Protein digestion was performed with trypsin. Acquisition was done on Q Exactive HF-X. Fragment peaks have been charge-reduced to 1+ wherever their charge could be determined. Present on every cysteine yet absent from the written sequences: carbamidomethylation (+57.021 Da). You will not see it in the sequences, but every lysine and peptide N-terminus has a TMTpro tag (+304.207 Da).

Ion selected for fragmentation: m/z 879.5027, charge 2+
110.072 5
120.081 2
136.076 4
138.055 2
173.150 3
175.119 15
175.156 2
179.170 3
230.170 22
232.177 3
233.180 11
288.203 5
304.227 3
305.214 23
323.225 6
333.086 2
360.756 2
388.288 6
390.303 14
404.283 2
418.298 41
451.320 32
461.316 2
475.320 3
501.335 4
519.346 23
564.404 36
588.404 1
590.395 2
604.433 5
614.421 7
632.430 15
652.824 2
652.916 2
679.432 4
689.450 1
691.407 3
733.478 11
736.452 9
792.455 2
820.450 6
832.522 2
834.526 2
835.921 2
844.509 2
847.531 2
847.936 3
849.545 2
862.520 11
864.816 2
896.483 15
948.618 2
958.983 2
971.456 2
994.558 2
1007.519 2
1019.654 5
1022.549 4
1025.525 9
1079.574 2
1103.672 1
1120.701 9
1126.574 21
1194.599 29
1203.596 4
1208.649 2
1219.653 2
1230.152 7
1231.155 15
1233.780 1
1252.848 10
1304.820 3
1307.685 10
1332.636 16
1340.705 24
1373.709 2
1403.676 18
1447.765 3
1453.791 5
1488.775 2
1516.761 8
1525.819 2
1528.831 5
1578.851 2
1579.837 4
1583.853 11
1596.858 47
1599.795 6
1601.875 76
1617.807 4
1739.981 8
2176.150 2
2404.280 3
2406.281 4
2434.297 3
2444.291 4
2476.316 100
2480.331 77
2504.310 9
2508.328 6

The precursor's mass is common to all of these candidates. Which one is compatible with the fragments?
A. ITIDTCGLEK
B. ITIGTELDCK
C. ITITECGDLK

C fits best. Count of matched b and y ions: 7 for A, 8 for B and 17 for C.

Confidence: almost certain
Interpreted peaks: tag ion 305.21 | int(CGD) 333.09 | a1 390.30 | b1 418.30 | y1 451.32 | b2-H2O 501.34 | b2 519.35 | y2 564.40 | a3 604.43 | b3-H2O 614.42 | b3 632.43 | y3 679.43 | b4 733.48 | y4 736.45 | a5 834.53 | b5-H2O 844.51 | b5 862.52 | y5 896.48 | a6 994.56 | y6-H2O 1007.52 | b6 1022.55 | y6 1025.53 | b7 1079.57 | y7 1126.57 | b8 1194.60 | b9 1307.69 | y9 1340.71